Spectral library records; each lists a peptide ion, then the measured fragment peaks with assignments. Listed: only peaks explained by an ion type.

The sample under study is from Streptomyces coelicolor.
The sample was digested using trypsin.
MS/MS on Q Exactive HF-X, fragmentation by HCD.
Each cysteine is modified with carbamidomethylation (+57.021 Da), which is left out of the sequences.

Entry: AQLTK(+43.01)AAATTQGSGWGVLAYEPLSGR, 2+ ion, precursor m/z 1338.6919
175.119 7 [y1]
183.076 3 [b2-NH3]
200.103 24 [b2]
215.139 3 [int LT]
232.140 13 [y2]
243.145 2 [int K(+43.01)A]
273.155 4 [int TK(+43.01)]
313.186 12 [b3]
314.184 4 [int K(+43.01)AA]
319.172 16 [y3]
344.192 5 [int TK(+43.01)A]
386.241 3 [a4]
396.223 9 [b4-H2O]
414.233 9 [b4]
415.230 4 [y4-NH3]
432.257 3 [y4]
457.275 4 [int LTK(+43.01)A]
512.286 5 [y5-NH3]
529.309 100 [y5]
567.325 7 [b5-H2O]
568.311 7 [b5-NH3]
585.337 4 [b5]
638.362 5 [b6-H2O]
639.348 11 [b6-NH3]
640.344 7 [y6-H2O]
656.377 6 [b6]
658.351 35 [y6]
709.399 5 [b7-H2O]
710.385 10 [b7-NH3]
727.412 8 [b7]
780.436 4 [b8-H2O]
781.422 7 [b8-NH3]
798.448 6 [b8]
821.415 27 [y7]
881.484 3 [b9-H2O]
892.451 34 [y8]
899.499 3 [b9]
1005.535 28 [y9]
1104.606 5 [y10]
1161.625 22 [y11]
1347.704 5 [y12]
1404.724 10 [y13]
1491.758 5 [y14]
1548.782 16 [y15]
1659.820 2 [y16-NH3]
1676.839 6 [y16]
1777.897 8 [y17]
1878.945 9 [y18]
1949.985 6 [y19]
2021.021 4 [y20]
2092.034 3 [y21]
Probability: 0.90